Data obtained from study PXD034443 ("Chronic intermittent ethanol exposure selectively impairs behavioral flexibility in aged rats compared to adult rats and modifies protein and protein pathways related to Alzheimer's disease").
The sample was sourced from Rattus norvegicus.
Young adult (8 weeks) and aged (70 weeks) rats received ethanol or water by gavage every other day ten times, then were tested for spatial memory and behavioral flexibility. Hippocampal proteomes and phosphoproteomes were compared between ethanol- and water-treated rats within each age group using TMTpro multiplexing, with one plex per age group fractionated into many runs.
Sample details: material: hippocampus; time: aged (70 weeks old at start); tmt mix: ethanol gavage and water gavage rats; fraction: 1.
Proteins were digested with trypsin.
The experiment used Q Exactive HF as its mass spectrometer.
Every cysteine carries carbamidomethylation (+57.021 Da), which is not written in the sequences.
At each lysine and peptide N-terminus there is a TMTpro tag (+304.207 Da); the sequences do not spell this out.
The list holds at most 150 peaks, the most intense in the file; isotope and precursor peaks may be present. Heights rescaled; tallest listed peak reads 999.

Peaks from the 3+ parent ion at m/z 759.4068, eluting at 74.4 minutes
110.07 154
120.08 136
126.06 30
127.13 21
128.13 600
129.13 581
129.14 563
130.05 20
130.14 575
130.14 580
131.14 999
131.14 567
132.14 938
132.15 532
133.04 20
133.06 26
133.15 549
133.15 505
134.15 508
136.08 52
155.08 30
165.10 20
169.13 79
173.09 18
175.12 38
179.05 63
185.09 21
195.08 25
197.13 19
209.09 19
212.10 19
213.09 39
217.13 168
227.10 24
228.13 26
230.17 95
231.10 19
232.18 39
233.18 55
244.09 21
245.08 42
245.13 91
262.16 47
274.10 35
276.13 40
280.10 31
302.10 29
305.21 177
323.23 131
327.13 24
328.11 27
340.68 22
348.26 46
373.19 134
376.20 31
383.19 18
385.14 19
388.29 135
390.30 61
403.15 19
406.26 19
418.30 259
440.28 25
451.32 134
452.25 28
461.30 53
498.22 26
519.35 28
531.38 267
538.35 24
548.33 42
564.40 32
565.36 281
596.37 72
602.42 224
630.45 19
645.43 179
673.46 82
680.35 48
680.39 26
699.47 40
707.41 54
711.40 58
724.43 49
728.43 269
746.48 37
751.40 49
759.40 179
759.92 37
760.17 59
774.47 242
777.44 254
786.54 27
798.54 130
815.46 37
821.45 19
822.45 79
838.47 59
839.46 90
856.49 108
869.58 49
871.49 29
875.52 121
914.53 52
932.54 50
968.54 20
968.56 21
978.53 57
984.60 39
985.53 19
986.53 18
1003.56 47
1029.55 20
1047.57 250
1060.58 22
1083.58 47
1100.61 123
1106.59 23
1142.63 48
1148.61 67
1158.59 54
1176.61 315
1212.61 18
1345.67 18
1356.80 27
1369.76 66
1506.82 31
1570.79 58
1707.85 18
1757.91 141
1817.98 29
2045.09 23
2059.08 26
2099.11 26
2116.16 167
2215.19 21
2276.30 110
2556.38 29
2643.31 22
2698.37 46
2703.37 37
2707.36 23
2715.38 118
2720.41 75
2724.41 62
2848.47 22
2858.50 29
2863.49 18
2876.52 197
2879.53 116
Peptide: LLNETGDEPFQYKN (0.99)
Mods: only the fixed ones
Molecular formula: C90[13C]14H160N20[15N]4O32
Monoisotopic mass: 2275.1982 Da
Bond coverage: 12 of 13
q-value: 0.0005
From protein: Glutamine synthetase (Glul, P09606)
Position in protein: 360-373
Protein's organism: Rattus norvegicus
Observed mass: 2275.199 Da
Peptide ends: one end was not made by the enzyme
Marked peaks: 131.14 reporter ion | 132.14 reporter ion | 128.13 reporter ion | 129.13 reporter ion | 130.14 reporter ion | 130.14 reporter ion | 131.14 reporter ion | 129.14 reporter ion | 133.15 reporter ion | 132.15 reporter ion | 134.15 reporter ion | 133.15 reporter ion | 1176.61 b8 | 565.36 y2 | 728.43 y3 | 531.38 b2 | 418.30 b1 | 1047.57 b7 | 774.47 b4 | 645.43 b3 | 305.21 cleaved tag | 120.08 imm. F | 373.19 int(PFQ) | 1100.61 y6 | 875.52 b5 | 856.49 y4 | 839.46 y4-NH3 | 1148.61 a8 | 390.30 a1 | 838.47 y4-H2O | 711.40 y3-NH3 | 1158.59 b8-H2O | 136.08 imm. Y | 914.53 b6-H2O | 932.54 b6 | 724.43 int(QYK) | 1003.56 y5 | 1083.58 y6-NH3 | 548.33 y2-NH3 | 746.48 a4 | 274.10 int(TGD) | 302.10 int(GDE) | 127.13 reporter ion | 968.56 int(PFQYK) | 1029.55 b7-H2O | 403.15 int(ETGD) | 1212.61 y7-NH3